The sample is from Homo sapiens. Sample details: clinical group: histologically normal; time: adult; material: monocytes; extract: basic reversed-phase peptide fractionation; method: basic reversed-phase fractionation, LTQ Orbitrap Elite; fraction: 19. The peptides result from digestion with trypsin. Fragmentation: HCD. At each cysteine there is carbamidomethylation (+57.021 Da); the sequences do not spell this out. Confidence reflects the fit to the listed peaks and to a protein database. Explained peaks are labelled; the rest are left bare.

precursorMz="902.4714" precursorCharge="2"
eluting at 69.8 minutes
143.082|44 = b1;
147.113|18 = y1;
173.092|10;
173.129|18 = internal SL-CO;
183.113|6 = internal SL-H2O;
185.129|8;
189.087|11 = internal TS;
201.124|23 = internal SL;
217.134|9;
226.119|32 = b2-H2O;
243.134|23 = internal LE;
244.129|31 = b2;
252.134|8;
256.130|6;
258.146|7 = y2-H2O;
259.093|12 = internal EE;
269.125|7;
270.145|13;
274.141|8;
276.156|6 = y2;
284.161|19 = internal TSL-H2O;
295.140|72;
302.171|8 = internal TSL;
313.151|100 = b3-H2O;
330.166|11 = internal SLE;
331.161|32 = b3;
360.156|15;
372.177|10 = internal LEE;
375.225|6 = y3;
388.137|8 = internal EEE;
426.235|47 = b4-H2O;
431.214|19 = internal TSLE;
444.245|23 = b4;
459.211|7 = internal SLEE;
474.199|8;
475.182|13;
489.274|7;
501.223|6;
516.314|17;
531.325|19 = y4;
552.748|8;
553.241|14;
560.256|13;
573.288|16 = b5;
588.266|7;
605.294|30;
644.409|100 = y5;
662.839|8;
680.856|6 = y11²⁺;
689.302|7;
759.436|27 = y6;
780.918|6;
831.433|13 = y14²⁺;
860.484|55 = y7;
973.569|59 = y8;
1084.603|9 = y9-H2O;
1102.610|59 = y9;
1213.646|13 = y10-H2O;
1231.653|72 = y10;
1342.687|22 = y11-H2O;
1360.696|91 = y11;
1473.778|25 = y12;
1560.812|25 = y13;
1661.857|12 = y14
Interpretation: [+43.0058]-VTSLEEELTDLRVEK [0.99]
Formula: C76H130N20O30
Bonds covered: 14 of 14
From protein: FK506-binding protein 15 (FKBP15, Q5T1M5)
Observed mass: 1802.928 Da
Order taken from the database: none